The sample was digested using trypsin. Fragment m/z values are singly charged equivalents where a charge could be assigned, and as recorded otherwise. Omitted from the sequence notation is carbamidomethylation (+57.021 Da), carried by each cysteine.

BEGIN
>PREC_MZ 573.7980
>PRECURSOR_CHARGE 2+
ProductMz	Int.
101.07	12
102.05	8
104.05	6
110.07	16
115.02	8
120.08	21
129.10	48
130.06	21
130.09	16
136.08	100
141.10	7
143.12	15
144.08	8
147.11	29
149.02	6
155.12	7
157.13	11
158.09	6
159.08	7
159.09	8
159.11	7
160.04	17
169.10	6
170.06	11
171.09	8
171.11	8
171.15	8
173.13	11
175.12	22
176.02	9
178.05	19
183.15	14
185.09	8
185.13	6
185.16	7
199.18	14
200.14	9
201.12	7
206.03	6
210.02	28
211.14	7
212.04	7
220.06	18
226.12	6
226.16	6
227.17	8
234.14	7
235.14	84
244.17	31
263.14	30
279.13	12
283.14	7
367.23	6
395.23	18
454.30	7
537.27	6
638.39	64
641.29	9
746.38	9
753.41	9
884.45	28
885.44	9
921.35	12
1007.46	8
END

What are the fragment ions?
- y(1) +K, 147.11
- y(2) +P, 244.17
- y(4) +PI, 454.30
- y(6) +PS, 638.39
- y(7) +D, 753.41
- y(8) +M, 884.45
- b(2) +YV, 263.14
- y(1)-H2O, 129.10
- y(1)-NH3, 130.09
- y(2)-H2O, 226.16
- a(2), 235.14
- int(PI-CO), 183.15
- int(PS), 185.09
- int(PI), 211.14
- int(PSPI), 395.23
- immonium M, 104.05
- immonium Y, 136.08

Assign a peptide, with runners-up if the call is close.
YVMDPSPIPK
Est. probability: 0.99

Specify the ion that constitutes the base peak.
The ion observed at m/z 136.08 is immonium Y. It represents the immonium ion of tyrosine.

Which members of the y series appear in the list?
y1, y2, y4, y6, y7 and y8.